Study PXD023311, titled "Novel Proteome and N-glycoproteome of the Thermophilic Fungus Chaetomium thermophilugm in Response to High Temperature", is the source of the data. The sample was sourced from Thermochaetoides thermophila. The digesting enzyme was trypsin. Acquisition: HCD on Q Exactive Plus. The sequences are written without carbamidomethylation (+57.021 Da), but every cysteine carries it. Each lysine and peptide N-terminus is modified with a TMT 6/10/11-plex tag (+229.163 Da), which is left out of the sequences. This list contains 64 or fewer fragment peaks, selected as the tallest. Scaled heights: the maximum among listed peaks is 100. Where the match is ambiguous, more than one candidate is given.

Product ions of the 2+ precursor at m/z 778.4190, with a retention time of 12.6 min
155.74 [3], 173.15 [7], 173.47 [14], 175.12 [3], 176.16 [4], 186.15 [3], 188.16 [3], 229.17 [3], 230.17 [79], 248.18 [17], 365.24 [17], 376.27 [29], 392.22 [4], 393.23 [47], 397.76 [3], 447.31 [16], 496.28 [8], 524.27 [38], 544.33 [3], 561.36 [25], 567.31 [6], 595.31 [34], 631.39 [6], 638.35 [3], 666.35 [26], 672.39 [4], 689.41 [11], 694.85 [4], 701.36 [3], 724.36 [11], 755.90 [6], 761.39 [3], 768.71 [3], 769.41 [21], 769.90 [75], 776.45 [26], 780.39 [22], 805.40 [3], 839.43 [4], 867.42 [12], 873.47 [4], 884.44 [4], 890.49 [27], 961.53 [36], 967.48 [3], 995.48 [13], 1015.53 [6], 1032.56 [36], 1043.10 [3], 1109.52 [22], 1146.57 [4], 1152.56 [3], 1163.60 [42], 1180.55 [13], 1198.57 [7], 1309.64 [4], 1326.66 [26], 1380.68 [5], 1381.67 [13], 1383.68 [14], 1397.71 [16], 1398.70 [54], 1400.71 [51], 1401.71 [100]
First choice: YMAANSQNAK
Probability correct: 0.99
Competing matches: n/a
Molecular formula: C61[13C]8H112N16[15N]2O20S
Mass error: +0.3 ppm
Share of listed intensity explained: 64%
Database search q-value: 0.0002
Taxon: Chaetomium thermophilum
Precursor neutral mass: 1554.823 Da
Labelled peaks: 230.17 -> intact tag, 365.24 -> a1, 376.27 -> y1, 393.23 -> b1, 447.31 -> y2, 496.28 -> a2, 524.27 -> b2, 544.33 -> y3-NH3, 561.36 -> y3, 567.31 -> a3, 595.31 -> b3, 638.35 -> a4, 666.35 -> b4, 672.39 -> y4-NH3, 689.41 -> y4, 769.41 -> parent-H2O^2+, 769.90 -> parent-NH3^2+, 776.45 -> y5, 780.39 -> b5, 839.43 -> a6, 867.42 -> b6, 873.47 -> y6-NH3, 890.49 -> y6, 961.53 -> y7, 967.48 -> a7, 995.48 -> b7, 1015.53 -> y8-NH3, 1032.56 -> y8, 1109.52 -> b8, 1146.57 -> y9-NH3, 1152.56 -> a9, 1163.60 -> y9, 1180.55 -> b9